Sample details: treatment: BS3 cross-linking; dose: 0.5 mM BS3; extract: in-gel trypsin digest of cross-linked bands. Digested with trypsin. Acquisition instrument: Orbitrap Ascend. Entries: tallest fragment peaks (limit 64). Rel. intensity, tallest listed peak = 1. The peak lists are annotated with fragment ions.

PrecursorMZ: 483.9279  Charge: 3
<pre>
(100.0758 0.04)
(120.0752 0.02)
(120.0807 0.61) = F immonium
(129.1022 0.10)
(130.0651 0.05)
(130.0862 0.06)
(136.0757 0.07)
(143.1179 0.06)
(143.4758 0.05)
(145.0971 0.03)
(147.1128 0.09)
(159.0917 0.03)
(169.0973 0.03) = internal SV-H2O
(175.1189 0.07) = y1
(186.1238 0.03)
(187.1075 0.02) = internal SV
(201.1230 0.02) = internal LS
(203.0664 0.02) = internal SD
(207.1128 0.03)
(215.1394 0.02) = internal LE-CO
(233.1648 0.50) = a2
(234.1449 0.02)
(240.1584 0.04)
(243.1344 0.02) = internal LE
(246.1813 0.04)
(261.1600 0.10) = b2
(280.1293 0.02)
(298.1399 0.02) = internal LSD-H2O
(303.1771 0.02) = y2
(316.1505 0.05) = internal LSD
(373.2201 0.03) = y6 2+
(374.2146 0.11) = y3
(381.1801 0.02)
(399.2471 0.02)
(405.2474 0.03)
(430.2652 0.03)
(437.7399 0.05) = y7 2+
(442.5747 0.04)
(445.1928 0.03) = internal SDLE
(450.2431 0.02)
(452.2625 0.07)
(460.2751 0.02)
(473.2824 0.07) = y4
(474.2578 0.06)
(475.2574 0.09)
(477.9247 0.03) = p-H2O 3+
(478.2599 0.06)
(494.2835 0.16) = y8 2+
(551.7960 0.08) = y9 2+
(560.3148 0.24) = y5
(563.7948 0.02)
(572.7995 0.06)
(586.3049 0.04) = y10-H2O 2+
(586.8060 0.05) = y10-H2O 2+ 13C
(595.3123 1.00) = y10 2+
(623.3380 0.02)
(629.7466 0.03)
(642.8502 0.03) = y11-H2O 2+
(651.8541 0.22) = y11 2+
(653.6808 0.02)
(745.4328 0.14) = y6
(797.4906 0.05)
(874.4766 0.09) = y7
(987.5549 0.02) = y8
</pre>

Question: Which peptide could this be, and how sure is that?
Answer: FLSDLEK[+57.0215]SVAQR (good)

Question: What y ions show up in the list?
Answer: y1, y2, y3, y4, y5, y6, y7, y8, y9, y10 and y11.

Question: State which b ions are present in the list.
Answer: b2.